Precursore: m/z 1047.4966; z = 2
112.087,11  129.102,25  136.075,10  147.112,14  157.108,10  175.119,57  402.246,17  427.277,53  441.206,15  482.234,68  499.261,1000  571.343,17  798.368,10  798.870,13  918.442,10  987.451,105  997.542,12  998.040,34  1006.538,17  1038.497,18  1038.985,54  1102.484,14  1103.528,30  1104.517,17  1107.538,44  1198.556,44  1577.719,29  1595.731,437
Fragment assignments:
- y1 +R, 175.119
- y9, 987.451
- y10 +D, 1102.484
- y15, 1595.731
- y15^2, 798.368
- b4, 499.261
- b10, 1107.538
- y1-H2O, 157.108
- y15-H2O, 1577.719
- b4-NH3, 482.234
- precursor-H2O^2, 1038.497
- precursor-NH3^2, 1038.985
- imm(R-NH3), 112.087
- y15^2 13C, 798.870
Leading candidate: RVQDPPLGEDGSSAFFSER - 60%
Observed mass: 2092.979 Da

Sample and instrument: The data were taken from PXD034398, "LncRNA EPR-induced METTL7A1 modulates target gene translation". Organism: Mus musculus. Protease for the digest: trypsin. What were the spectra measured on? Q Exactive.